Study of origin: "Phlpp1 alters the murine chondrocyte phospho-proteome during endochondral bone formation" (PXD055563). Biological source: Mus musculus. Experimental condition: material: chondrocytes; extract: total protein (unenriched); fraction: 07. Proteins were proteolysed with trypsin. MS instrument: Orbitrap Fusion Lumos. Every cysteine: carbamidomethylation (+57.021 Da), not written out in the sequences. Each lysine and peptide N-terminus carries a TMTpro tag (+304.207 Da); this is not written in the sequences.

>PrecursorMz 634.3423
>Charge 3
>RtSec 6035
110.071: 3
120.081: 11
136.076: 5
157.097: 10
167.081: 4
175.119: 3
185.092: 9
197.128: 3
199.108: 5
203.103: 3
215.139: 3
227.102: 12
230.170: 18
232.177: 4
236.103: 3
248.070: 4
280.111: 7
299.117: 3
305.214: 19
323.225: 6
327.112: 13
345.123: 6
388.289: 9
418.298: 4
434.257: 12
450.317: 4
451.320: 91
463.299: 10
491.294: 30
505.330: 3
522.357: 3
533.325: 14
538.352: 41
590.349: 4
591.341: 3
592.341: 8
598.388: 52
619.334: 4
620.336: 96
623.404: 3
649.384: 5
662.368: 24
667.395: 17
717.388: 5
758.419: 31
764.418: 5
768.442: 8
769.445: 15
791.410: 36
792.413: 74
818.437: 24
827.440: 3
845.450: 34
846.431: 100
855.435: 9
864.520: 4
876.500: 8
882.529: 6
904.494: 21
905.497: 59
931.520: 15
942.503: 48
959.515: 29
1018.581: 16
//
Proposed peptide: WEPELPSCFK
Reliability: 99%
Other candidates: none
Modified residues: only the fixed ones; Formula: C76[13C]14H135N15[15N]4O23S; Calculated monoisotopic mass: 1900.0050 Da; Precursor mass error: +0.0 ppm; Matched intensity: 59%; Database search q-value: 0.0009; Neutral mass: 1900.005 Da; Stretches of unproven order: none
Explained peaks:
m/z 120.08: F immonium
m/z 157.10: internal PS-CO
m/z 167.08: internal PS-H2O
m/z 185.09: internal PS
m/z 199.11: internal EP-CO
m/z 227.10: internal EP
m/z 248.07: internal SC
m/z 305.21: cleaved tag
m/z 327.11: internal PSC-H2O
m/z 345.12: internal PSC
m/z 451.32: y1
m/z 463.30: a1
m/z 491.29: b1
m/z 592.34: a2
m/z 598.39: y2
m/z 620.34: b2
m/z 717.39: b3
m/z 758.42: y3
m/z 818.44: a4
m/z 827.44: y4-H2O
m/z 845.45: y4
m/z 846.43: b4
m/z 931.52: a5
m/z 942.50: y5
m/z 959.52: b5
Further peaks fit a co-eluting peptide: EVEELILTESK (3+), giving b2 533.33, y2 538.35, b3 662.37, y3 667.40, y4 768.44, b4 791.41, b5 904.49